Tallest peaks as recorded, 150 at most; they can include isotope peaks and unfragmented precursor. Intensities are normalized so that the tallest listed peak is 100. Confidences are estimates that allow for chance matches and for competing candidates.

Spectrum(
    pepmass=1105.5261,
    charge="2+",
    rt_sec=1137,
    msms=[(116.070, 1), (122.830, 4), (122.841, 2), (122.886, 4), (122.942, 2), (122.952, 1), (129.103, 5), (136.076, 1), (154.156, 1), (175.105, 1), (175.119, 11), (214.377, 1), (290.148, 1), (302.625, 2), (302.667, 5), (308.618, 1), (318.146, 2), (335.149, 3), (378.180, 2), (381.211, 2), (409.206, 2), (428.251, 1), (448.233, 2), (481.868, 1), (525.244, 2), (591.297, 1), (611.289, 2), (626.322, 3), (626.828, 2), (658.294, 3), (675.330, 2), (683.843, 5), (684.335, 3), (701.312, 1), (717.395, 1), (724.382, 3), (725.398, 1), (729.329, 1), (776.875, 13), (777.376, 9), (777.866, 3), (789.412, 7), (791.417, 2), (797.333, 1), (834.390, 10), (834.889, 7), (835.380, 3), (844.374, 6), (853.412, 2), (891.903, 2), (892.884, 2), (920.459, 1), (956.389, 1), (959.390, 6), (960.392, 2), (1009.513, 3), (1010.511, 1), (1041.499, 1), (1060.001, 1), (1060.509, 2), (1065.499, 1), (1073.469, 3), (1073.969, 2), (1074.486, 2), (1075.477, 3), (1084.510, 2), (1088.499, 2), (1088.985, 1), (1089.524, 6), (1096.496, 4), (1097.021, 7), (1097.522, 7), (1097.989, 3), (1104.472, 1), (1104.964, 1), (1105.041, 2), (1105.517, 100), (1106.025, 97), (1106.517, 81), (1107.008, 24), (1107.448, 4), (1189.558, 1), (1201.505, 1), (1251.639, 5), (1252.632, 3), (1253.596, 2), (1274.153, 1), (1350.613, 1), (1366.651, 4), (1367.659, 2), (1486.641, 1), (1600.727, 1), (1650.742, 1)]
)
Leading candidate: VAKEDDADDIERELYIC[Carbamidomethyl]R 0.99
Modifications: carbamidomethylation on C17 | Formula: C92H148N26O35S | Theoretical neutral mass: 2209.0321 Da | Explained intensity: 75% | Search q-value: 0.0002
Explained peaks: 136.076: Y immonium | 175.119: y1 | 335.149: y2 | 428.251: b4 | 448.233: y3 | 611.289: y4 | 626.322: y9 2+ | 626.828: y9 2+ 13C | 658.294: b6 | 675.330: y10-NH3 2+ | 683.843: y10 2+ | 724.382: y5 | 729.329: b7 | 776.875: y12 2+ | 777.376: y12 2+ 13C | 834.390: y13 2+ | 834.889: y13 2+ 13C | 844.374: b8 | 853.412: y6 | 891.903: y14 2+ | 959.390: b9 | 960.392: b9 13C | 1009.513: y7 | 1010.511: y7 13C | 1096.496: parent-H2O 2+ | 1097.021: parent-NH3 2+ | 1097.522: parent-NH3 2+ 13C | 1105.517: parent 2+ | 1106.025: parent 2+ 13C | 1106.517: parent 2+ 13C2 | 1201.505: b11 | 1251.639: y9 | 1252.632: y9 13C | 1366.651: y10 | 1367.659: y10 13C | 1486.641: b13 | 1650.742: y13-NH3

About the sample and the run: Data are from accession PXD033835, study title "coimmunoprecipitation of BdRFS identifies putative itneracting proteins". Sample species: Brachypodium distachyon. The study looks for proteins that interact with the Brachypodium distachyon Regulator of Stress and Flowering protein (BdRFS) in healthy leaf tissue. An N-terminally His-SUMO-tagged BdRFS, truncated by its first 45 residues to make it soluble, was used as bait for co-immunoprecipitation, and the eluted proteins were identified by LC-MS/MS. Recorded for this sample: material: leaf; health: healthy; extract: co-immunoprecipitation eluate, in-gel trypsin digest. Protein cleavage by trypsin. Mass spectrometer: Q Exactive HF. Fragmentation method: HCD.